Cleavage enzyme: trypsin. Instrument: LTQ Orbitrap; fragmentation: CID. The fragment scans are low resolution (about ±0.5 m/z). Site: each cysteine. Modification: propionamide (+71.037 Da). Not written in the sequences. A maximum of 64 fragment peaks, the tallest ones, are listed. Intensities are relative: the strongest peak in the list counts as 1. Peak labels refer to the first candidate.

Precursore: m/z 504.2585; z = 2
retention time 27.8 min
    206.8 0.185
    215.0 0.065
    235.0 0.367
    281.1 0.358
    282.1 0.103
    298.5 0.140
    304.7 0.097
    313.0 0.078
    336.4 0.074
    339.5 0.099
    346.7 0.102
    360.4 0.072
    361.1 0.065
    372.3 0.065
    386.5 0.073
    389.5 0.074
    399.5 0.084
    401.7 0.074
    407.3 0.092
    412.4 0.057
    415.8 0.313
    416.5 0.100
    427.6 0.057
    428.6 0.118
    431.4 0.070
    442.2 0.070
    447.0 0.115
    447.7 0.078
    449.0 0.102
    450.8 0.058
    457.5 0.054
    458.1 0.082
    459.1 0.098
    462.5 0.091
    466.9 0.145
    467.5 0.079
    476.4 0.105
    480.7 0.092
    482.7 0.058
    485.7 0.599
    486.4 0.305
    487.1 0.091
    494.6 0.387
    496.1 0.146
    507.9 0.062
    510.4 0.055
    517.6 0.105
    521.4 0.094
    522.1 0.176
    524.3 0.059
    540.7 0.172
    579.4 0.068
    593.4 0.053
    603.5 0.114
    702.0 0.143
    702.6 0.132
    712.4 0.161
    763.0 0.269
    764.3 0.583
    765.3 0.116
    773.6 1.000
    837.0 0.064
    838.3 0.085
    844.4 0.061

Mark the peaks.
235.0	b2
372.3	y3-NH3
407.3	b4
486.4	y4
522.1	b5
773.6	y7
844.4	y8

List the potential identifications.
YAATDPELK
Estimated confidence: high, 90%

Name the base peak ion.
m/z 773.6: y7, the last 7 residues (ATDPELK), charge 1+.